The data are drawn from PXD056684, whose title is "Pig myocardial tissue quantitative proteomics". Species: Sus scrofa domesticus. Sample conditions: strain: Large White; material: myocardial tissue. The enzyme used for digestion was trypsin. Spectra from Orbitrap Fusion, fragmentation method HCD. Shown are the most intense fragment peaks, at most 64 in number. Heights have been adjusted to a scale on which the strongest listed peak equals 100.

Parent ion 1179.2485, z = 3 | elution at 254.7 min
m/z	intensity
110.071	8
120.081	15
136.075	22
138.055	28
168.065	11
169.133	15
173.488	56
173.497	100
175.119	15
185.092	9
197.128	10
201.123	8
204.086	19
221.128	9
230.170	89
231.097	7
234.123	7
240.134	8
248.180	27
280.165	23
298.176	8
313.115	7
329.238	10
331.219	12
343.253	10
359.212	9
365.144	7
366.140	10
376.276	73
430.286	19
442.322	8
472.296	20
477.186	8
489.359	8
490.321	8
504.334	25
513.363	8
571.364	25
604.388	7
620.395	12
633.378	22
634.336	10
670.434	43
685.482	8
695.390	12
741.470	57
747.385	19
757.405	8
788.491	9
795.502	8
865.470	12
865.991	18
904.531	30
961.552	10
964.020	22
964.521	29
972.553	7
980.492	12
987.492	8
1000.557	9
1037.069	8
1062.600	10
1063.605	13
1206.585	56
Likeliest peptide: (+229.16)-ELVVAYGTTENSPVTFMNFPEDTMEQK(+229.16) [0.99]
Formula: C151[13C]8H245N33[15N]2O51S2
Theoretical neutral mass: 3534.7304 Da
Backbone bonds with an ion: 14 of 26
Observed mass: 3534.724 Da
Order not shown by the fragments: T9-F19, P20-E21, T23-M24
Fragment assignments:
110.071	8	?
120.081	15	Imm-F
136.075	22	Imm-Y
138.055	28	?
168.065	11	?
169.133	15	?
173.488	56	?
173.497	100	?
175.119	15	?
185.092	9	?
197.128	10	?
201.123	8	?
204.086	19	?
221.128	9	?
230.170	89	tag ion
231.097	7	?
234.123	7	?
240.134	8	?
248.180	27	?
280.165	23	int. PVT-H2O
298.176	8	int. PVT
313.115	7	?
329.238	10	?
331.219	12	a1
343.253	10	?
359.212	9	b1
365.144	7	?
366.140	10	?
376.276	73	y1
430.286	19	?
442.322	8	?
472.296	20	b2
477.186	8	?
489.359	8	?
490.321	8	?
504.334	25	y2
513.363	8	?
571.364	25	b3
604.388	7	?
620.395	12	?
633.378	22	y3
634.336	10	?
670.434	43	b4
685.482	8	?
695.390	12	?
741.470	57	b5
747.385	19	y4-NH3
757.405	8	?
788.491	9	?
795.502	8	?
865.470	12	y5
865.991	18	?
904.531	30	b6
961.552	10	b7
964.020	22	?
964.521	29	?
972.553	7	?
980.492	12	y6
987.492	8	?
1000.557	9	?
1037.069	8	?
1062.600	10	b8
1063.605	13	?
1206.585	56	y8